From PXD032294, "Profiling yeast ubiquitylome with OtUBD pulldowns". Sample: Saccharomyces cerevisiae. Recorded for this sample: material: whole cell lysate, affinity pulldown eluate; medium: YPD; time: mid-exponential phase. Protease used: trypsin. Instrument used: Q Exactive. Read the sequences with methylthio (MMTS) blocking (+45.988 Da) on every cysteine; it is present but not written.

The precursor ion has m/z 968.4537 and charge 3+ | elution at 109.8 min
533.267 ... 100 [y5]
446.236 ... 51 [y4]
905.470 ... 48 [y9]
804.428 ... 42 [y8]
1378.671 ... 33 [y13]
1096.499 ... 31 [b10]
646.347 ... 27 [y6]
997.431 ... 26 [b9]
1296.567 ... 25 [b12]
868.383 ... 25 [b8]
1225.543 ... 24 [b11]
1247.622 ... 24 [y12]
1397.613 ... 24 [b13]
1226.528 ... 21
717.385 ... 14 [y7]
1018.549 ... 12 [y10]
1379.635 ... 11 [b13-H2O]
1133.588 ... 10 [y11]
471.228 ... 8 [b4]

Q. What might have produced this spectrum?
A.
1. RADQGPQDEVEATQMNDLTSAISPSSR (confidence 99%)

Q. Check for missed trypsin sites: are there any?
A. 1, located after R1.

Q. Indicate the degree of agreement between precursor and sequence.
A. The m/z calculates to 968.4527, so the error is +1.0 ppm.

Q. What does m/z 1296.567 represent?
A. The peak at m/z 1296.567 is the ion b12, which here means the first 12 residues (RADQGPQDEVEA), charge 1+.